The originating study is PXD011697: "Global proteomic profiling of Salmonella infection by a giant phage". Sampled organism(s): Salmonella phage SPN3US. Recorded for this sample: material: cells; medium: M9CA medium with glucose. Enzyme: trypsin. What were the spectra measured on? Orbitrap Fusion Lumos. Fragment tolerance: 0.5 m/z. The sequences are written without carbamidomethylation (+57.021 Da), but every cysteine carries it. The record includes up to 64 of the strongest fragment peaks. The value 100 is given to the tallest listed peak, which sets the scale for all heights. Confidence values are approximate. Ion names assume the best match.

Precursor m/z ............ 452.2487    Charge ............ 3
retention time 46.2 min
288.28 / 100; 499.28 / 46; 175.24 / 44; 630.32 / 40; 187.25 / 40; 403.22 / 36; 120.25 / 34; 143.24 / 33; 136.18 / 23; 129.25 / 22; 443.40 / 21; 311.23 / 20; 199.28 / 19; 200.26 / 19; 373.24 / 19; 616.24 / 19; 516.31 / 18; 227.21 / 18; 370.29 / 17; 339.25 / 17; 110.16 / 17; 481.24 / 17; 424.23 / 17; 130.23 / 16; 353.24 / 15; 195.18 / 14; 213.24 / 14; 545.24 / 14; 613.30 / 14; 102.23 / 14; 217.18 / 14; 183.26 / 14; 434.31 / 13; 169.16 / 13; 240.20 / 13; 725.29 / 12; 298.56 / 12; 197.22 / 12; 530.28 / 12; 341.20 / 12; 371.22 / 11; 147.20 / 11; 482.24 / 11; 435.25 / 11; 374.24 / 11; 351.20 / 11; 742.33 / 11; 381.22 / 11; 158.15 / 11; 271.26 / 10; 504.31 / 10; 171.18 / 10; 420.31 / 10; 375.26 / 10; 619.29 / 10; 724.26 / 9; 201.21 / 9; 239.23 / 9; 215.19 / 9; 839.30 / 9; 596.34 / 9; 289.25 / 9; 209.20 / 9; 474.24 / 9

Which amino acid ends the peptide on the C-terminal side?
Arginine [R].

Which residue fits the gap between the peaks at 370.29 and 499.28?
The distance between the peaks is 128.99, which fits the residue mass of glutamate (E), 129.04.

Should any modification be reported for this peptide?
No modifications to list.

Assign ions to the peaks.
175.24 -> y1, 288.28 -> y2, 403.22 -> y3, 516.31 -> y4, 630.32 -> y5, 129.25 -> b2 2+, 370.29 -> b3, 499.28 -> b4, 596.34 -> b5, 725.29 -> b6, 353.24 -> b3-NH3, 481.24 -> b4-H2O

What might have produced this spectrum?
{"KQLEPENLDLR": "secure"}

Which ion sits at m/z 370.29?
m/z 370.29 is assigned as b3, that is, the first 3 residues (KQL), charge 1+.

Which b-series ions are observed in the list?
b2, b3, b4, b5 and b6.

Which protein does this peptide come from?
Uncharacterized protein (SPN3US_0005, G5DE98), residues 215 to 225.